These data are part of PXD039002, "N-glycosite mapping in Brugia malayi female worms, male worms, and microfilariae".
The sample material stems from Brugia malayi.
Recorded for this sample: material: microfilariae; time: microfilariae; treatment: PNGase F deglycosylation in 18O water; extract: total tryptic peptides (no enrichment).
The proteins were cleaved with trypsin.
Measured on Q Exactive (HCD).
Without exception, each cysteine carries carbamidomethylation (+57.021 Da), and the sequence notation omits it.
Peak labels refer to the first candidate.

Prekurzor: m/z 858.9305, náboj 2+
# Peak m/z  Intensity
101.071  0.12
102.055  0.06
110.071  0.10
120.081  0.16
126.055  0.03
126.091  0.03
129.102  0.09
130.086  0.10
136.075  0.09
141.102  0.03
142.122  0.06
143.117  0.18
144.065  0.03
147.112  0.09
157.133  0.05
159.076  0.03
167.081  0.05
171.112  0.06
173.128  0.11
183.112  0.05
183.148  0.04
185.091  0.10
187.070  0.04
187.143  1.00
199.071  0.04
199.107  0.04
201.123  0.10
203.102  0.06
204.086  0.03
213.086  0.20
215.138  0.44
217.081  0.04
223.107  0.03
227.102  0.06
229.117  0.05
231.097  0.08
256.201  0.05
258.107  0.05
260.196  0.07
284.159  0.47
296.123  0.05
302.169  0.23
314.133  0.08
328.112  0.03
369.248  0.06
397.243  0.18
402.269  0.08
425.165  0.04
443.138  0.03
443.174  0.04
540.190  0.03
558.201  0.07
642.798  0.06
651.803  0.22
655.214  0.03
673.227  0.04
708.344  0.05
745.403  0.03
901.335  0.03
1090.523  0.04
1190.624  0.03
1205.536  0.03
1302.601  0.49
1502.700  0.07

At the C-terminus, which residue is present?
K = lysine.

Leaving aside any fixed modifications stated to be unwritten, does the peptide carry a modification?
No, there is none to report.

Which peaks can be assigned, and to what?
m/z 147.112: y1
m/z 260.196: y2
m/z 402.269: y4
m/z 745.403: y7
m/z 1090.523: y10
m/z 1302.601: y12
m/z 651.803: y12++
m/z 708.344: y13++
m/z 215.138: b2
m/z 302.169: b3
m/z 129.102: y1-H2O
m/z 130.086: y1-NH3
m/z 642.798: y12-H2O++
m/z 284.159: b3-H2O
m/z 397.243: b4-H2O
m/z 187.143: a2
m/z 159.076: internal-DA-CO
m/z 173.128: internal-IS-CO
m/z 183.112: internal-IS-H2O
m/z 185.091: internal-PD-CO
m/z 187.070: internal-DA
m/z 199.071: internal-DT-H2O
m/z 201.123: internal-IS
m/z 203.102: internal-TE-CO
m/z 213.086: internal-PD
m/z 217.081: internal-DT
m/z 229.117: internal-DL
m/z 231.097: internal-TE
m/z 258.107: internal-DAA
m/z 296.123: internal-PDT-H2O
m/z 314.133: internal-PDT
m/z 443.174: internal-PDTE
m/z 558.201: internal-PDTED
m/z 673.227: internal-PDTEDD
m/z 102.055: E immonium

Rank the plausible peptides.
TISLPDTEDDLDAAIK
Estimated confidence: 99%

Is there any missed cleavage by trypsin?
There are none.

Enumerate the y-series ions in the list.
y1, y2, y4, y7, y10, y12 and y13.